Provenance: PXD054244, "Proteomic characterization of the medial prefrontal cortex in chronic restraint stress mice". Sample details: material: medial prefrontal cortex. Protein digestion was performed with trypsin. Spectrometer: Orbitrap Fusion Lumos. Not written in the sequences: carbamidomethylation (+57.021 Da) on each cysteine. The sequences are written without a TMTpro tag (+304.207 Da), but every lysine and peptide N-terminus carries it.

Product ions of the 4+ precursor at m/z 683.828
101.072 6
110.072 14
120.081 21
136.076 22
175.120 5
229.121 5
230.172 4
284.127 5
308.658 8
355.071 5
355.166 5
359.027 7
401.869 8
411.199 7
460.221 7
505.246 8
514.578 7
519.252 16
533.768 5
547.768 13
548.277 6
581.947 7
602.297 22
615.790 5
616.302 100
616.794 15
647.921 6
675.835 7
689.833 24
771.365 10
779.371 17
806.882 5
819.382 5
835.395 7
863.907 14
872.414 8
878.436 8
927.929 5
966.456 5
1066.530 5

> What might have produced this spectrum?
TRENECHFYAGGQVYPGEASR
Confidence: 99%
Alternatives: none close

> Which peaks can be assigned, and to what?
101.072: Imm-Q; 110.072: Imm-H; 120.081: Imm-F; 136.076: Imm-Y; 175.120: y1; 284.127: int PGE; 308.658: y6++; 411.199: b7+++; 460.221: b8+++; 514.578: b9+++; 519.252: y5; 547.768: b6++; 616.302: y6; 689.833: b8++; 771.365: b9++; 779.371: y7; 806.882: b10++; 835.395: b11++; 863.907: b12++; 878.436: y8; 927.929: b13++

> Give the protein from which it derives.
Peroxiredoxin-4 (Prdx4, O08807), residues 49 to 69.

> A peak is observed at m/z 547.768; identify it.
The m/z 547.768 peak is b6++, meaning the first 6 residues (TRENEC), charge 2+.